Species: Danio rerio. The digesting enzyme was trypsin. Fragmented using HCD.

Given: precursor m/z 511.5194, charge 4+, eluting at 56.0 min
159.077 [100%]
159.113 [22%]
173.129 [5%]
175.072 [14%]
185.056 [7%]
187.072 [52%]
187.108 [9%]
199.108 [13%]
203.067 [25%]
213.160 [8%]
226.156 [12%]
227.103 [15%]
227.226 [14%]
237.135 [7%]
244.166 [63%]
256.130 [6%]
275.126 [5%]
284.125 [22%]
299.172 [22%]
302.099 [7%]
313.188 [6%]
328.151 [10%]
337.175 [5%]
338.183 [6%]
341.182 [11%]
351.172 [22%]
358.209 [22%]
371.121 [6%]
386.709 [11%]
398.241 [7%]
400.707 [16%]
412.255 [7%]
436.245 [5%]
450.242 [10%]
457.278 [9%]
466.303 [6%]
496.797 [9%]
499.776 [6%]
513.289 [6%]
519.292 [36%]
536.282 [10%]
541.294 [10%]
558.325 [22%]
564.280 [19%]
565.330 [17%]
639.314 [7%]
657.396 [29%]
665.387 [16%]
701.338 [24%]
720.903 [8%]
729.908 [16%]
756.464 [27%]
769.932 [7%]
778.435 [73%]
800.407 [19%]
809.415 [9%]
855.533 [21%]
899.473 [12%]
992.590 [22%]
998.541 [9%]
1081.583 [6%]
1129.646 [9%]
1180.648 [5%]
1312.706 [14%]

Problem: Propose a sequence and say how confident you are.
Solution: GEDSVPETVHHVVVTVNPK
Match probability: 0.99
Also possible: none

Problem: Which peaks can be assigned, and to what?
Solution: 159.077 [a2], 159.113 [int SV-CO], 175.072 [int DS-CO], 185.056 [int DS-H2O], 187.072 [b2], 187.108 [int SV], 199.108 [int PE-CO], 203.067 [int DS], 226.156 [y2-H2O], 227.103 [int PE], 237.135 [int VH], 244.166 [y2], 275.126 [int HH], 302.099 [b3], 328.151 [int PET], 338.183 [int TVH], 341.182 [y3-NH3], 358.209 [y3], 371.121 [b4-H2O], 436.245 [y16^4+], 457.278 [y4], 496.797 [y9^2+], 519.292 [y14^3+], 541.294 [y5-NH3], 558.325 [y5], 564.280 [int PETVH], 565.330 [y10^2+], 657.396 [y6], 665.387 [y12^2+], 701.338 [int PETVHH], 720.903 [y13-H2O^2+], 729.908 [y13^2+], 756.464 [y7], 778.435 [y14^2+], 855.533 [y8], 992.590 [y9], 1129.646 [y10]